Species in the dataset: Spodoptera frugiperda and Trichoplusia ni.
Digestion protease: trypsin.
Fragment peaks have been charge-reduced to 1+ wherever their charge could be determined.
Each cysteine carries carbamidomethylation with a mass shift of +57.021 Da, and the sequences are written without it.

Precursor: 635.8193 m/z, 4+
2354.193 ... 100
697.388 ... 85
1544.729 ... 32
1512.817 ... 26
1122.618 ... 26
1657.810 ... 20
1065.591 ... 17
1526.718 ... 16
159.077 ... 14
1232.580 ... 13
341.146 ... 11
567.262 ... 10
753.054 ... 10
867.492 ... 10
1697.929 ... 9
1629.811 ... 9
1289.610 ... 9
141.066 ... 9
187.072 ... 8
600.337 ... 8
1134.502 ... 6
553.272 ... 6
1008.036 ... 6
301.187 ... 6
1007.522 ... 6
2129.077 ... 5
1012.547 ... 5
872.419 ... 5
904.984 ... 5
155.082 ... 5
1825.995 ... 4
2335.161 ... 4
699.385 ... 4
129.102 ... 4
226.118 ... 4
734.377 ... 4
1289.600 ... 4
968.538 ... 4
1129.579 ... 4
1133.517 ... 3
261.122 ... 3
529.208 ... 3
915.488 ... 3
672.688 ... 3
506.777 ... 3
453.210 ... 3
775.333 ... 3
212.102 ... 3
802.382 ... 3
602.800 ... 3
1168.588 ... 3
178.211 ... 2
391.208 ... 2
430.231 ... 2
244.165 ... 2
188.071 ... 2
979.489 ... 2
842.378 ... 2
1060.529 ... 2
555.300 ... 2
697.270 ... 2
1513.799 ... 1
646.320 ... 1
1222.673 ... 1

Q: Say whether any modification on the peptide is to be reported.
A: The answer is no.

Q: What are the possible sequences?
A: GEPGADGMQGKPGHVGPTGLPGLEGPK
Confidence in the match: high, 99%
Alternative assignments: n/a

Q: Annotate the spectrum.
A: 2354.193 -> y25, 697.388 -> y7, 1512.817 -> y16, 1122.618 -> y12, 1065.591 -> y11, 159.077 -> a2, 341.146 -> b4, 753.054 -> y24+++, 867.492 -> y9, 1697.929 -> y18, 187.072 -> b2, 600.337 -> y6, 301.187 -> y3, 1007.522 -> y21++, 2129.077 -> y22, 904.984 -> y19-NH3++, 155.082 -> internal PG, 1825.995 -> y19, 699.385 -> y15-H2O++, 129.102 -> y1-H2O, 226.118 -> internal PGA, 968.538 -> y10, 529.208 -> internal PGADGM, 1168.588 -> y25-H2O++, 391.208 -> internal PGHV, 430.231 -> y4, 244.165 -> y2, 697.270 -> b8-H2O

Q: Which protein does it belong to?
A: Collagen alpha-1(IV) chain (LOC113501210, A0A7E5WBL6, Trichoplusia ni), residues 259 to 285.

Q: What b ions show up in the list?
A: b2 and b4.